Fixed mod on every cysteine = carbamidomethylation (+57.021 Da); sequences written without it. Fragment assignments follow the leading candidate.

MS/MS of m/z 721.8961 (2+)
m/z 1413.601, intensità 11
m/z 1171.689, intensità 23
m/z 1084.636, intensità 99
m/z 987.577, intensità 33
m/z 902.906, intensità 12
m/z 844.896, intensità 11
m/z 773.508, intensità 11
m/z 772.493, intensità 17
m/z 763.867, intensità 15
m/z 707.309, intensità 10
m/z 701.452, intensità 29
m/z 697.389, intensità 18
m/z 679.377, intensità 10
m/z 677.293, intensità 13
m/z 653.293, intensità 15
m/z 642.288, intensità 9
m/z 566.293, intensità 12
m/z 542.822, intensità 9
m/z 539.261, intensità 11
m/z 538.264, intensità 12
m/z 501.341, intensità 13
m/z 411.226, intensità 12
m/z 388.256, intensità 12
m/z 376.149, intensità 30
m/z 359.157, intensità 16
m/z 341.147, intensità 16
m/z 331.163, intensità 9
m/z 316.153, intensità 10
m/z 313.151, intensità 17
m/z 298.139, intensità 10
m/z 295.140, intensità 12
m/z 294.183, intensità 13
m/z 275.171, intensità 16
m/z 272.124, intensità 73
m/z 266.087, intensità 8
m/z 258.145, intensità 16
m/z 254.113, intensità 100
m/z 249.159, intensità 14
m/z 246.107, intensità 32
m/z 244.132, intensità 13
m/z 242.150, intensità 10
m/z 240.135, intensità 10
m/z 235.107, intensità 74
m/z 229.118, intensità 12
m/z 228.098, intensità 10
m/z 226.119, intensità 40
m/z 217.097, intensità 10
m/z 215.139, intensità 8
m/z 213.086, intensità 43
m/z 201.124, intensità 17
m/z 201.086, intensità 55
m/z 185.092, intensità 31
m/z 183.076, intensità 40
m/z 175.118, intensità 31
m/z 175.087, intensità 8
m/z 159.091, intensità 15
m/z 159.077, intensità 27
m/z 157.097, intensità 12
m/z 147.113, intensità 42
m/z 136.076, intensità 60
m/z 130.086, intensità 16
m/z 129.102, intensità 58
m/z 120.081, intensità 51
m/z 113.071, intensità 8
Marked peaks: 129.10 [y1-H2O+], 130.09 [y1-NH3+], 147.11 [y1+], 157.10 [internal SP-CO], 159.08 [internal SA], 183.08 [b2-H2O+], 185.09 [internal SP], 201.09 [b2+], 201.12 [internal SL], 228.10 [internal SAS-H2O], 242.15 [internal LQ], 244.13 [a3+], 246.11 [internal SAS], 254.11 [b3-H2O+], 258.15 [y2-NH3+], 272.12 [b3+], 275.17 [y2+], 295.14 [internal PSQ-H2O], 313.15 [internal PSQ], 331.16 [a4+], 341.15 [b4-H2O+], 359.16 [b4+], 388.26 [y3+], 501.34 [y4+], 542.82 [y10++], 653.29 [b7-H2O+], 701.45 [y6+], 772.49 [y7+], 987.58 [y9+], 1084.64 [y10+]
Call: [+42.0106]-ASASPSQASLLLQK
Chance of being right: 99%
Mods: acetylation on the N-terminus; Molecular formula: C62H107N17O22; Precursor error: -0.0 ppm; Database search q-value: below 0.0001; Organism: Solanum lycopersicum; Order taken from the database: A1-S2, S6-Q7, S9-L10

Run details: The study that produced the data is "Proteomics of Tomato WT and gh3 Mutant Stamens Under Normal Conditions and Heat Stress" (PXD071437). Sampled organism(s): Solanum lycopersicum. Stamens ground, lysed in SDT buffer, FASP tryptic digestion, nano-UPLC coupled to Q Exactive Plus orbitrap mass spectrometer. Sample details: strain: Micro-Tom; material: stamens from 10 mm floral buds. The protein sample was treated with trypsin for digestion.